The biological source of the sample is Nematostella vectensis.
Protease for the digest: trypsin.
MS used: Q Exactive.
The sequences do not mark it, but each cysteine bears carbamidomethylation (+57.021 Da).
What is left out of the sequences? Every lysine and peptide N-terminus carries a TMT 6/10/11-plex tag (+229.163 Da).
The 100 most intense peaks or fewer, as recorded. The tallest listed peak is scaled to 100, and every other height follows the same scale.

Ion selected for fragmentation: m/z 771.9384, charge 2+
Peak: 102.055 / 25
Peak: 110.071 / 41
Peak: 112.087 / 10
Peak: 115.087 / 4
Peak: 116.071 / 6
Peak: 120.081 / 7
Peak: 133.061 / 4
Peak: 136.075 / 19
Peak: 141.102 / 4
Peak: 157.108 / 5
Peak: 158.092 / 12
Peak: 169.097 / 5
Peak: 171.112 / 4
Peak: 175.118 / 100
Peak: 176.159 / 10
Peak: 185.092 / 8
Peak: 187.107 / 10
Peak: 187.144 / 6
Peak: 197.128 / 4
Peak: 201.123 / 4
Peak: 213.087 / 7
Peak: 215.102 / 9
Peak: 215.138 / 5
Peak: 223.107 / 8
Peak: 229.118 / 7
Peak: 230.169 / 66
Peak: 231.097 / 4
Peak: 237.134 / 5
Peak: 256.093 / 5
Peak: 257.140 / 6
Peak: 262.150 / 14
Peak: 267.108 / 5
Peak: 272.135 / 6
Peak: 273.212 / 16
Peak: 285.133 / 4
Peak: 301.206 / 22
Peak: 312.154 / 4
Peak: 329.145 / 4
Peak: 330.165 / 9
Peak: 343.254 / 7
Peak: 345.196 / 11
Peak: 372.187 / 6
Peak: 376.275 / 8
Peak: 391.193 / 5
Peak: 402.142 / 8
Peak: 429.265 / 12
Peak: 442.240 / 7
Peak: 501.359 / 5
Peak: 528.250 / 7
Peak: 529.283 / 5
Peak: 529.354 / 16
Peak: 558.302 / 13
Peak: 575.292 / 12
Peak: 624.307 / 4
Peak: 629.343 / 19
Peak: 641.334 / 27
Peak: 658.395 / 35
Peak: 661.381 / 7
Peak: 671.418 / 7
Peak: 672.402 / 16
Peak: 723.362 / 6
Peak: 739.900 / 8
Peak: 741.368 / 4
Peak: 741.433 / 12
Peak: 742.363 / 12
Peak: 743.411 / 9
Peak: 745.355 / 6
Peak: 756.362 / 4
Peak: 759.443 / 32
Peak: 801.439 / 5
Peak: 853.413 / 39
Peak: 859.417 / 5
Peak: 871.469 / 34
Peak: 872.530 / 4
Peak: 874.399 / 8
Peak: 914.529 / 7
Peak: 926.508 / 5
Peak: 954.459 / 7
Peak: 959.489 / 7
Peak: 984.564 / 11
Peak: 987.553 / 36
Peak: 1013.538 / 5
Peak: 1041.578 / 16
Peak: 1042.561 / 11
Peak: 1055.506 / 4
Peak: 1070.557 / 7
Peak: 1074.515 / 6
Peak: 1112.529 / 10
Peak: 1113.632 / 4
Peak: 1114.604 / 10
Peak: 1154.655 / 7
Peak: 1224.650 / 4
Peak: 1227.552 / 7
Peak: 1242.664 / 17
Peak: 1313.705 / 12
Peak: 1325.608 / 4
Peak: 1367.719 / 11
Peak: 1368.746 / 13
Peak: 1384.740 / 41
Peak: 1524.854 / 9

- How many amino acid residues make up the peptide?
  Number of residues: 12.

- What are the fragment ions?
  175.118 y(1), 230.169 whole tag, 871.469 b(6), 102.055 immonium E, 301.206 b(1), 629.343 b(4), 1242.664 y(11), 273.212 a(1), 1041.578 b(8), 672.402 y(6), 1368.746 b(11), 558.302 b(3), 429.265 b(2), 158.092 y(1)-NH3, 984.564 b(7), 1114.604 y(10), 112.087 immonium R-NH3, 914.529 y(8), 1154.655 b(9), 272.135 y(2)-H2O, 372.187 y(3)-NH3, 801.439 y(7), 157.108 y(1)-H2O, 329.145 int QEA, 1224.650 y(11)-H2O

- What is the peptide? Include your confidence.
  AQEAIEIGLVN[Deamidated]R
Chance of being right: 98%

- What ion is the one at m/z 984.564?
  The identity of the m/z 984.564 peak is b(7): the first 7 residues (AQEAIEI), charge 1+.

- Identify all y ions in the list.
  y1, y6, y7, y8, y10 and y11.

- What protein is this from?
  Uncharacterized protein (NEMVEDRAFT_v1g175175, A7SWZ6), residues 197 to 208.